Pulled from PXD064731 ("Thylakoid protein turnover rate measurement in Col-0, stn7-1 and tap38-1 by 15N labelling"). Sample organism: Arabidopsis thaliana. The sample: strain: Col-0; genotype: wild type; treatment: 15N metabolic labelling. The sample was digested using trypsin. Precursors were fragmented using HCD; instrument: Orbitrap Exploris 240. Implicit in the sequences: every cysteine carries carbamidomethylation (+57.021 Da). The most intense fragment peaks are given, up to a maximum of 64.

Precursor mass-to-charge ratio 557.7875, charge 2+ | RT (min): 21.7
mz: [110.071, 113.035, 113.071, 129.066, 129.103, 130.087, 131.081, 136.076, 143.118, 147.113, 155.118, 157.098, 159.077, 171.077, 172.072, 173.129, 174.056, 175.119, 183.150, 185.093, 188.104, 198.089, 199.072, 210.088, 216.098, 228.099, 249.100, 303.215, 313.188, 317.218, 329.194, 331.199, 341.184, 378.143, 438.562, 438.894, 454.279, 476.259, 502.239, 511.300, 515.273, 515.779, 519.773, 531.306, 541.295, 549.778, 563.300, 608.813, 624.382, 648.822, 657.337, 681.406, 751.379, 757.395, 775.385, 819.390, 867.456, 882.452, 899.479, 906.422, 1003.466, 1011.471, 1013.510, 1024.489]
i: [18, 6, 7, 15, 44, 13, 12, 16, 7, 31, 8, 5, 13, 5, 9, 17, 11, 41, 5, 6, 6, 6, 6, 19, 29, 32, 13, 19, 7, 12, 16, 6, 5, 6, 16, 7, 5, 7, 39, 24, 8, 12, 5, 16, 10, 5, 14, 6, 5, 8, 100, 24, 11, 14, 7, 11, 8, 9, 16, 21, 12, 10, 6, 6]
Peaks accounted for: y1+ +K (147.113) | y3+ +GI (317.218) | y4+ +H (454.279) | y5+ +G (511.300) | y6+ +I (624.382) | y7+ +G (681.406) | y8+ +W(diox) (899.479) | y9+ +N (1013.510) | b2+ +TN (216.098) | y1-H2O+ (129.103) | y1-NH3+ (130.087) | y8-NH3+ (882.452) | b2-H2O+ (198.089) | b2-NH3+ (199.072) | a2+ (188.104) | Imm-H (110.071)
Sequences that fit:
1) TNW(diox)GIGHGIK, probability 90%
Modifications: dioxidation on W3; Formula: C49H75N15O15; Bonds covered: 8 of 9; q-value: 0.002; Neutral mass: 1113.560 Da; Order taken from the database: G8-I9